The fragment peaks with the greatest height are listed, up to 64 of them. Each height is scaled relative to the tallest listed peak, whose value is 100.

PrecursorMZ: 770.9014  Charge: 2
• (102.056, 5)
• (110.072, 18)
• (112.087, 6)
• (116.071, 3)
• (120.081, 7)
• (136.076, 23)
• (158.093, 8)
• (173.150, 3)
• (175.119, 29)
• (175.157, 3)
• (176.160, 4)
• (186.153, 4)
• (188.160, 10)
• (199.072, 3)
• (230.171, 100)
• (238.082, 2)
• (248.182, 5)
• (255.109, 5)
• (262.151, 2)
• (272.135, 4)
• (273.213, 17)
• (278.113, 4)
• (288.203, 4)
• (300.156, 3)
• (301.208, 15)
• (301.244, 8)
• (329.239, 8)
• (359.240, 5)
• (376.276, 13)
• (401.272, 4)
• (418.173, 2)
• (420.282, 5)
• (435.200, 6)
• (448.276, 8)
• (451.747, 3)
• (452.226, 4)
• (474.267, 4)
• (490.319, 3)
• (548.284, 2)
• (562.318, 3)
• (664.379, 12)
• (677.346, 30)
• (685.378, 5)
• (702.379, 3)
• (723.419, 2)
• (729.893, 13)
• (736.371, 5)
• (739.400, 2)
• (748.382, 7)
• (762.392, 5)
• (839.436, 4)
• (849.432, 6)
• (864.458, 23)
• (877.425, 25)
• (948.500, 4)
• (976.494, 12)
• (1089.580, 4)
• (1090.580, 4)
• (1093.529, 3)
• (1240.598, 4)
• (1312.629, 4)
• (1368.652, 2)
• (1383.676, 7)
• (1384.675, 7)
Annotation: y1 at 175.12 | y3 at 452.23 | y5 at 664.38 | y7 at 864.46 | y9 at 1093.53 | y10 at 1240.60 | b1 at 301.21 | b2 at 448.28 | b3 at 562.32 | b4 at 677.35 | b5 at 748.38 | b6 at 877.43 | b7 at 976.49 | b8 at 1089.58 | y1-NH3 at 158.09 | y2-NH3 at 272.14 | y3-NH3 at 435.20 | y4-NH3 at 548.28 | a1 at 273.21 | a2 at 420.28 | a6 at 849.43 | a7 at 948.50 | parent-NH3++ at 762.39 | int YN at 278.11 | int AEV at 300.16 | Imm-E at 102.06 | Imm-R-NH3 at 112.09 | Imm-F at 120.08 | Imm-Y at 136.08 | tag ion at 230.17 | b8 isotope at 1090.58
Ranked matches:
1. (+229.16)-AFNDAEVLYNR - 0.99
PTMs: a TMT 6/10/11-plex tag on the N-terminus
Molecular formula: C66[13C]4H106N17[15N]O21
Explained intensity: 69%
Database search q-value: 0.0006
Protein's organism: Mus musculus

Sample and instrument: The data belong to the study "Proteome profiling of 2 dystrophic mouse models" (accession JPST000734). Sampled organism(s): Mus musculus. Sample details: strain: C57BL/6 background; material: tibialis anterior muscle; health: mixed: healthy and Duchenne muscular dystrophy models; time: 16 weeks of age; multiplexed genotypes: wild type, mdx, mdx52 (3 mice each); fraction: IEF fraction 37. Protein digestion was performed with trypsin. Fragmentation was carried out by HCD, with Q Exactive as the instrument.